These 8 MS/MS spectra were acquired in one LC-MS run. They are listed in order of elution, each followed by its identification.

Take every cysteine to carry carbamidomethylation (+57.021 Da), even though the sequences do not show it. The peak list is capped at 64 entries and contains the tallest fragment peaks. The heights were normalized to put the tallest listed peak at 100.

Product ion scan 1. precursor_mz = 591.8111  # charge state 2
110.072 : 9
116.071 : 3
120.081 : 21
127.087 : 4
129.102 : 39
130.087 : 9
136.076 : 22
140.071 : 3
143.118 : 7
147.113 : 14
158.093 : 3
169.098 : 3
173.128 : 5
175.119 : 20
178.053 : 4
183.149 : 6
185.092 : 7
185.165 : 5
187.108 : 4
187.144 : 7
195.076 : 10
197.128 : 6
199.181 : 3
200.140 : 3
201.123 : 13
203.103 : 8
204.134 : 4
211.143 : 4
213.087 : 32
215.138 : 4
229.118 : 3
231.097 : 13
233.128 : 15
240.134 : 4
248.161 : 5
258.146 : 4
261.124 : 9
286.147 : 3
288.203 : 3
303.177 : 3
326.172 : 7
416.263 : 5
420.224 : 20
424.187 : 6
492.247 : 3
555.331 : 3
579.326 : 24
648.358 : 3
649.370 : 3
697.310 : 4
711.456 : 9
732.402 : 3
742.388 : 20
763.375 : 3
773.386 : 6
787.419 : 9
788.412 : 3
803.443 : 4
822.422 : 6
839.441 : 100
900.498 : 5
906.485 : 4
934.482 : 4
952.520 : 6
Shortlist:
  ETIPYYLQR: very strong
Mods: none
Intensity explained: 58%
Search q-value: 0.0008
Annotated peaks: 839.44 [y(6)] | 213.09 [b(2)-H2O] | 579.33 [y(4)] | 136.08 [Y immonium] | 175.12 [y(1)] | 420.22 [y(6) 2+] | 742.39 [y(5)] | 233.13 [int(PY-CO)] | 231.10 [b(2)] | 261.12 [int(PY)] | 203.10 [a(2)] | 187.14 [int(TI-CO)] | 326.17 [b(3)-H2O] | 424.19 [int(PYY)] | 183.15 [int(IP-CO)] | 197.13 [int(TI-H2O)] | 822.42 [y(6)-NH3] | 952.52 [y(7)] | 416.26 [y(3)] | 211.14 [int(IP)] | 215.14 [int(TI)] | 303.18 [y(2)] | 158.09 [y(1)-NH3]

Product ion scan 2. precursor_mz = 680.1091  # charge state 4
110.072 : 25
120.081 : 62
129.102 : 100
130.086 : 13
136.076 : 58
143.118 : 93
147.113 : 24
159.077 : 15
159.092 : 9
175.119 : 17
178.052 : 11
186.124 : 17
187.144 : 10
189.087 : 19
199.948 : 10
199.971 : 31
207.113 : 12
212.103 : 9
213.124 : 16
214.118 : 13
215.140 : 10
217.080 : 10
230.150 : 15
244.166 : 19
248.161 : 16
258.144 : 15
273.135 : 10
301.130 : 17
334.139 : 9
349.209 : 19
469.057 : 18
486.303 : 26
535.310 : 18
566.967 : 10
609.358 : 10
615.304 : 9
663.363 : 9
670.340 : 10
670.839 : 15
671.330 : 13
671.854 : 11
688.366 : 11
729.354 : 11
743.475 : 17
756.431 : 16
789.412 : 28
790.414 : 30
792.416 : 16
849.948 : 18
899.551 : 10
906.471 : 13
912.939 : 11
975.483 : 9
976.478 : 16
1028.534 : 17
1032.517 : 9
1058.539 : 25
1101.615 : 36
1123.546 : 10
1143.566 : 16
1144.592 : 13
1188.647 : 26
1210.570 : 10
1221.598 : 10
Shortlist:
  LKELGYKPEFHQLDINEQSSITK: strong
Mods: none
Intensity explained: 36%
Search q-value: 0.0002
Annotated peaks: 129.10 [y(1)-H2O] | 120.08 [F immonium] | 136.08 [Y immonium] | 1188.65 [b(10)-NH3] | 110.07 [H immonium] | 147.11 [y(1)] | 535.31 [y(5)] | 849.95 [b(14) 2+] | 792.42 [y(7)] | 248.16 [y(2)] | 230.15 [y(2)-H2O] | 130.09 [y(1)-NH3] | 906.47 [y(8)] | 671.85 [b(11) 2+] | 688.37 [y(12) 2+] | 566.97 [b(14) 3+] | 663.36 [y(6)]

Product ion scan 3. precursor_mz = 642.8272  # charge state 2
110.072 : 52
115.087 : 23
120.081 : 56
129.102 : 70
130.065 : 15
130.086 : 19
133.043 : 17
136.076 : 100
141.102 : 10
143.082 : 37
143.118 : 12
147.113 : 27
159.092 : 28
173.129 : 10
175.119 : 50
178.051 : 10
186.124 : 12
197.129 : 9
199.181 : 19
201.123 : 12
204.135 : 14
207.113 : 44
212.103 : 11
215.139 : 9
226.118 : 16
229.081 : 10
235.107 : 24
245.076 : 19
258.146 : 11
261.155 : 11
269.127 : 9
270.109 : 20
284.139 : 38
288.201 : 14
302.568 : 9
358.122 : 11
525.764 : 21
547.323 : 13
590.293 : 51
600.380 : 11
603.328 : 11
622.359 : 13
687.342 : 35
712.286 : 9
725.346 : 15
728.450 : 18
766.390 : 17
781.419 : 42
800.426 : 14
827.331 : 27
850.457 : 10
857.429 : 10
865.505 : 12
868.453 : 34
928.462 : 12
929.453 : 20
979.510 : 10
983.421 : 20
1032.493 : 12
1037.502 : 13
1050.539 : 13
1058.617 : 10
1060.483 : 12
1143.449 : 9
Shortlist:
  AYAEDIGFTLGK: very strong
Mods: none
Intensity explained: 31%
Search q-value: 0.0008
Annotated peaks: 136.08 [Y immonium] | 129.10 [y(1)-H2O] | 120.08 [F immonium] | 207.11 [a(2)] | 147.11 [y(1)] | 235.11 [b(2)] | 130.09 [y(1)-NH3] | 204.14 [y(2)] | 547.32 [y(5)-H2O] | 622.36 [y(6)] | 1050.54 [y(10)] | 186.12 [y(2)-H2O] | 850.46 [y(8)] | 979.51 [y(9)]

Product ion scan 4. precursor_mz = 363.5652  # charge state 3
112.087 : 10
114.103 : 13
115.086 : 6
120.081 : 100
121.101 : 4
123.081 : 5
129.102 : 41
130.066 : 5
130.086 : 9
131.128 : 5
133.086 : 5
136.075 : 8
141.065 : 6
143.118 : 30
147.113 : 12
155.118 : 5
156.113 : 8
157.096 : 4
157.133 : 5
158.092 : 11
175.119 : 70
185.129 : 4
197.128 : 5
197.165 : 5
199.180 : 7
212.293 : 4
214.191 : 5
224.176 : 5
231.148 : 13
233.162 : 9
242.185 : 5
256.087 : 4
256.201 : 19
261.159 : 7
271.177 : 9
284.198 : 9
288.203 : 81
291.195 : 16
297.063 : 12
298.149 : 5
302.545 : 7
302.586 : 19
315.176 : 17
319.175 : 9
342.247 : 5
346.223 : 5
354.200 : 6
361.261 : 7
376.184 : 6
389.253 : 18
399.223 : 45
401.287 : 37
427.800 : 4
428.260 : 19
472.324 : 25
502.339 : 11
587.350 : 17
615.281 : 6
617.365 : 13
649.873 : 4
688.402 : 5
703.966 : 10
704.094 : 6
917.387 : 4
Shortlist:
  KIFLDALLR: very strong
Mods: none
Intensity explained: 51%
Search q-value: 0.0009
Annotated peaks: 120.08 [F immonium] | 288.20 [y(2)] | 175.12 [y(1)] | 401.29 [y(3)] | 472.32 [y(4)] | 389.25 [b(3)] | 587.35 [y(5)] | 617.37 [b(5)] | 502.34 [b(4)] | 158.09 [y(1)-NH3] | 112.09 [R-NH3 immonium] | 271.18 [y(2)-NH3] | 361.26 [a(3)] | 261.16 [int(IF)] | 376.18 [int(FLD)] | 214.19 [a(2)] | 224.18 [b(2)-H2O] | 242.19 [b(2)] | 688.40 [b(6)] | 157.13 [int(AL-CO)] | 185.13 [int(AL)]

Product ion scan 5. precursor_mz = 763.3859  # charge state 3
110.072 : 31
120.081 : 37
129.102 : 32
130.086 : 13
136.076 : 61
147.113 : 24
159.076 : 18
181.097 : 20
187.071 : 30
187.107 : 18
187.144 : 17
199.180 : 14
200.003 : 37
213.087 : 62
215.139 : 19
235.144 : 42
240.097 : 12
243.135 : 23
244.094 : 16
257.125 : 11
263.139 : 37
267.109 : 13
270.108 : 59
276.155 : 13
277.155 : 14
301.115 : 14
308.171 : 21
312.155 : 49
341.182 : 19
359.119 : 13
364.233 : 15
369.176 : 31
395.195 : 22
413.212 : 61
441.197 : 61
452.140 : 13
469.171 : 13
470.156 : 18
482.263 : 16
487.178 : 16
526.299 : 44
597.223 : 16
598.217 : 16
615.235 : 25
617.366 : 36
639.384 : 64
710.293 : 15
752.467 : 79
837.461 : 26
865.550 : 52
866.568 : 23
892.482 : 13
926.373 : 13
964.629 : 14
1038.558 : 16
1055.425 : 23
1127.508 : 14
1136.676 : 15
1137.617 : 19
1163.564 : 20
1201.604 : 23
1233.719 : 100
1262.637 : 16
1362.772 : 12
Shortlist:
  GEGDQQPDVEPGDVIIILHEK: very strong
Mods: none
Intensity explained: 67%
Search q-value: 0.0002
Annotated peaks: 1233.72 [y(11)] | 752.47 [y(6)] | 639.38 [y(5)] | 213.09 [int(PD)] | 413.21 [y(3)] | 441.20 [int(PDVE)] | 270.11 [int(PGD)] | 865.55 [y(7)] | 312.16 [int(PDV)] | 526.30 [y(4)] | 617.37 [y(11) 2+] | 129.10 [y(1)-H2O] | 110.07 [H immonium] | 369.18 [int(PGDV)] | 187.07 [b(2)] | 837.46 [y(15) 2+] | 615.24 [b(6)] | 147.11 [y(1)] | 1055.43 [b(10)] | 470.16 [b(5)-NH3] | 159.08 [a(2)] | 598.22 [b(6)-NH3] | 244.09 [b(3)] | 597.22 [b(6)-H2O] | 482.26 [int(PGDVI)] | 487.18 [b(5)] | 1136.68 [y(10)] | 364.23 [int(ILH)] | 301.12 [int(GDQ)] | 964.63 [y(8)] | 130.09 [y(1)-NH3] | 267.11 [int(HE)] | 469.17 [b(5)-H2O] | 276.16 [y(2)] | 926.37 [b(9)] | 892.48 [y(16)-H2O 2+] | 359.12 [b(4)] | 1362.77 [y(12)] | 257.13 [int(QQ)]

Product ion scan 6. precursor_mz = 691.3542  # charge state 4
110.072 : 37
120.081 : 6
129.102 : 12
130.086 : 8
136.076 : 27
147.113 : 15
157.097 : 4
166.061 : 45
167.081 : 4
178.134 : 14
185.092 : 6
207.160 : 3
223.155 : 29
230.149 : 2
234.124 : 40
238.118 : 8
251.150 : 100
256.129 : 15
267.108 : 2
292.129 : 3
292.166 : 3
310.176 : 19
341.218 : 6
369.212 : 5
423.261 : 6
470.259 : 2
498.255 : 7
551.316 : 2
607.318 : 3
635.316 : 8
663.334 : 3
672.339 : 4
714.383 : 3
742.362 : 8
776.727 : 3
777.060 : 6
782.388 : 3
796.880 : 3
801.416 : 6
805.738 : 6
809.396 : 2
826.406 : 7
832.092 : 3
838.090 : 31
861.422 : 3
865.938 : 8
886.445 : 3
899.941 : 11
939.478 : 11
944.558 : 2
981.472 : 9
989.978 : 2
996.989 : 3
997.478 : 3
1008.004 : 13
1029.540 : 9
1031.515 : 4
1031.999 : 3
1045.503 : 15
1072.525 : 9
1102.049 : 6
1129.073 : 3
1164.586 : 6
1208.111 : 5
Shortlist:
  LHPSALEHFETSLRDPAFYQLYK: very strong
Mods: none
Intensity explained: 68%
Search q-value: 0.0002
Annotated peaks: 251.15 [b(2)] | 110.07 [H immonium] | 838.09 [y(21) 3+] | 223.16 [a(2)] | 136.08 [Y immonium] | 310.18 [y(2)] | 256.13 [int(PSA)] | 147.11 [y(1)] | 1008.00 [y(16) 2+] | 129.10 [y(1)-H2O] | 939.48 [y(15) 2+] | 1029.54 [y(8)] | 1072.53 [y(17) 2+] | 130.09 [y(1)-NH3] | 238.12 [int(PSA-H2O)] | 865.94 [y(14) 2+] | 635.32 [int(PSALEH)] | 498.26 [int(PSALE)] | 423.26 [y(3)] | 805.74 [y(20) 3+] | 120.08 [F immonium] | 185.09 [int(PS)] | 801.42 [y(13) 2+] | 1164.59 [y(19) 2+] | 777.06 [y(19) 3+ M+1] | 369.21 [int(PSAL)] | 1208.11 [y(20) 2+] | 672.34 [y(16) 3+] | 167.08 [int(PS-H2O)] | 157.10 [int(PS-CO)] | 1129.07 [y(18) 2+] | 292.13 [int(YQ)] | 714.38 [y(5)] | 776.73 [y(19) 3+] | 292.17 [y(2)-H2O] | 551.32 [y(4)] | 267.11 [int(EH)]

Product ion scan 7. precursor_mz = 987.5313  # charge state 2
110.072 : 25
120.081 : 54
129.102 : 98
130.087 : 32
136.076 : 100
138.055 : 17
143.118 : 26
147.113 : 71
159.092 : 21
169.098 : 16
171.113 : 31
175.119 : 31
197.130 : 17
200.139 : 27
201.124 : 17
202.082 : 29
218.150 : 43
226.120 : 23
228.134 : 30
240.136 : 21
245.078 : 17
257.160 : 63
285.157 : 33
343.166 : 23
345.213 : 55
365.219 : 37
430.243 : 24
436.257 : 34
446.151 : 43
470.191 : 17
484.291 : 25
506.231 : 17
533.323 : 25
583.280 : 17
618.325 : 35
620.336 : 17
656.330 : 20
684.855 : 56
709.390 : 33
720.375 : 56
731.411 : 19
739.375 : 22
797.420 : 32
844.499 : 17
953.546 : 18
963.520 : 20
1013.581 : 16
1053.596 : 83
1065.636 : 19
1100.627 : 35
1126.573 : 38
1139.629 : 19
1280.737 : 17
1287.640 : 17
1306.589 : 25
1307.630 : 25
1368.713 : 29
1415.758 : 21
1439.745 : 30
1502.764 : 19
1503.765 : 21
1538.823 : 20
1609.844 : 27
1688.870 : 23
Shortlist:
  VRVEPTDESLLEAVAFAK: very strong
Mods: none
Intensity explained: 37%
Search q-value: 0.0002
Annotated peaks: 129.10 [y(1)-H2O] | 147.11 [y(1)] | 720.38 [b(13) 2+] | 684.86 [b(12) 2+] | 120.08 [F immonium] | 218.15 [y(2)] | 1126.57 [b(10)] | 365.22 [y(3)] | 436.26 [y(4)] | 130.09 [y(1)-NH3] | 797.42 [b(7)] | 1439.75 [b(13)] | 1368.71 [b(12)] | 200.14 [y(2)-H2O] | 1609.84 [b(15)] | 484.29 [b(4)] | 1538.82 [b(14)] | 620.34 [b(11) 2+] | 201.12 [y(2)-NH3]

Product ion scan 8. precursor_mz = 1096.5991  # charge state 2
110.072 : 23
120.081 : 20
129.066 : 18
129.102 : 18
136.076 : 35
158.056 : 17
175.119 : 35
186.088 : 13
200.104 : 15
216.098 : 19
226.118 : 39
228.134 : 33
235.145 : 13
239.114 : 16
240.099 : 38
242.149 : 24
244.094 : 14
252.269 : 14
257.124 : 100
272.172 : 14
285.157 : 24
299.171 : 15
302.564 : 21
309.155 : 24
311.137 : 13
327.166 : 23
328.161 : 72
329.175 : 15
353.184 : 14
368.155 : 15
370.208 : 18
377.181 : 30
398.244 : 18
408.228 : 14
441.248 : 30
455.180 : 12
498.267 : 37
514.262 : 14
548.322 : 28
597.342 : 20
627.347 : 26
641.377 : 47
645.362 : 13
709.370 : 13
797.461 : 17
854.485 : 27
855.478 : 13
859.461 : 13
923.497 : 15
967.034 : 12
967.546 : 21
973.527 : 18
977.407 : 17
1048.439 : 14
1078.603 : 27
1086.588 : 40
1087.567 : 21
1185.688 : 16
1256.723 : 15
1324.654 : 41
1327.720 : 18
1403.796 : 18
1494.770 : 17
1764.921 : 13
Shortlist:
  YVNLADLFAVINTLQQLEK: strong
Mods: none
Intensity explained: 15%
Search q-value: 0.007
Annotated peaks: 136.08 [Y immonium] | 377.18 [b(3)] | 627.35 [y(5)-H2O] | 120.08 [F immonium] | 1403.80 [y(12)] | 129.10 [y(1)-H2O] | 973.53 [y(8)] | 1185.69 [y(10)] | 1256.72 [y(11)] | 235.15 [a(2)] | 645.36 [y(5)]

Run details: Origin (species): Tenebrio molitor. Recorded for this sample: material: ovary; time: 1 days post-eclosion. The protein sample was treated with trypsin for digestion. How were the spectra acquired? On Q Exactive HF, using HCD.